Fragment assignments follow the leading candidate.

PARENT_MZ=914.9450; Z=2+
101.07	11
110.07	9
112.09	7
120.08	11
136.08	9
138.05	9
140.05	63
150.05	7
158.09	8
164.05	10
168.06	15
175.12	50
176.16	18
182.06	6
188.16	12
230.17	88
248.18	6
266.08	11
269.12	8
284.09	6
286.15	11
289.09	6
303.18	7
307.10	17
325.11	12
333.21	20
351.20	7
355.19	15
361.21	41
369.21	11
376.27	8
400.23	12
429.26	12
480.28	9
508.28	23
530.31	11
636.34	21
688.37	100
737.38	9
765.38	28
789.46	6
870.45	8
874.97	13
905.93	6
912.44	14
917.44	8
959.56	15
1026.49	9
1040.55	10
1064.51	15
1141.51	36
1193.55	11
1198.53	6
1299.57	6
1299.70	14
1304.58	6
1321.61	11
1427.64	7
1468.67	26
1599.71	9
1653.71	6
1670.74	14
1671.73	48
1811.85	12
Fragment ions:
m/z 175.12: y1
m/z 303.18: y2
m/z 688.37: y6
m/z 917.44: y8
m/z 1064.51: y9
m/z 1193.55: y10
m/z 1321.61: y11
m/z 1468.67: y12
m/z 361.21: b1
m/z 508.28: b2
m/z 636.34: b3
m/z 765.38: b4
m/z 912.44: b5
m/z 1026.49: b6
m/z 1141.51: b7
m/z 1198.53: b8
m/z 1299.57: b9
m/z 1427.64: b10
m/z 158.09: y1-NH3
m/z 286.15: y2-NH3
m/z 1304.58: y11-NH3
m/z 333.21: a1
m/z 480.28: a2
m/z 737.38: a4
m/z 905.93: parent-H2O++
m/z 101.07: imm Q
m/z 112.09: imm R-NH3
m/z 120.08: imm F
m/z 230.17: tag ion
Plausible peptides: {"(+229.16)-MFQEFNDGTQVQR": 0.99}
Molecular formula: C76[13C]4H122N21[15N]O25S
Share of listed intensity explained: 57%
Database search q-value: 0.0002
Protein match: Uncharacterized protein (NEMVEDRAFT_v1g198950, A7RLQ4)
Taxon: Nematostella vectensis
Order taken from the database: none

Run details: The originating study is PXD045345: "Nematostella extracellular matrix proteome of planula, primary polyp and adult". In terms of species, the sample is from Nematostella vectensis. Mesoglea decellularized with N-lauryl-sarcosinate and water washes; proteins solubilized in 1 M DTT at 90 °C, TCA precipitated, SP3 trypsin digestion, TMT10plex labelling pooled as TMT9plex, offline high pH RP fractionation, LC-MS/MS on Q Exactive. Recorded for this sample: material: decellularized mesoglea (extracellular matrix). Proteins were proteolysed with trypsin. Spectrometer: Q Exactive.